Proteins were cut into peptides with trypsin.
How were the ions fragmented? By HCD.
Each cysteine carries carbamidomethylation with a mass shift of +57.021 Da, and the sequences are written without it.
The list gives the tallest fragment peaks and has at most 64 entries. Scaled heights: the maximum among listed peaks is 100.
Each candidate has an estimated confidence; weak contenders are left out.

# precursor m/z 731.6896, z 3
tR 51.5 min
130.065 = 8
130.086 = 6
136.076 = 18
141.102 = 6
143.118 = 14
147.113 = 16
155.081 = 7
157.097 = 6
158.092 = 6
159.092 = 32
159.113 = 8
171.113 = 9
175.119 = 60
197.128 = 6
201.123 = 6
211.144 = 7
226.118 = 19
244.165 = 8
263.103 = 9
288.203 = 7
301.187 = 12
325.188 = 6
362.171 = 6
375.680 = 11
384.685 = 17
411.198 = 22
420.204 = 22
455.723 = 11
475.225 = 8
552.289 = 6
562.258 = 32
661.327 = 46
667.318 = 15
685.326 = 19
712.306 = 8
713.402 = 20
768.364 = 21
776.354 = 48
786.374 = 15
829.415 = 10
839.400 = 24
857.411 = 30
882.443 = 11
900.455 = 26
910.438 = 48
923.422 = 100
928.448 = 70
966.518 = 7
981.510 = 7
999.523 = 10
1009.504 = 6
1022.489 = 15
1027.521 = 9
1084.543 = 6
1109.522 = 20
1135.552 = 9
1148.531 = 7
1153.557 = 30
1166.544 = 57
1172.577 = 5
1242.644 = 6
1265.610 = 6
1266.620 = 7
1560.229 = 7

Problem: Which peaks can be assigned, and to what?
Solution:
923.422,y8
928.448,b10
175.119,y1
1166.544,y11
910.438,b10-H2O
776.354,y7
661.327,y6
562.258,y5
857.411,b9
1153.557,b13-H2O
900.455,a10
839.400,b9-H2O
420.204,b9-H2O^2
768.364,b8-H2O
1109.522,y10
685.326,b7
384.685,b8-H2O^2
1022.489,y9
786.374,b8
667.318,b7-H2O
143.118,int. AV-CO
455.723,b10-H2O^2
829.415,a9
999.523,a11
171.113,int. AV
263.103,int. FD
1027.521,b11
475.225,y4
1148.531,y11-H2O
1266.620,y12 13C
1084.543,b12
552.289,b6-H2O
362.171,int. VFD
1009.504,b11-H2O
1265.610,y12
158.092,y1-NH3
157.097,int. GV

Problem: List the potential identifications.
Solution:
* (+42.01)-RGTGGVDTAAVGSVFDVSNADR, almost certain, 99%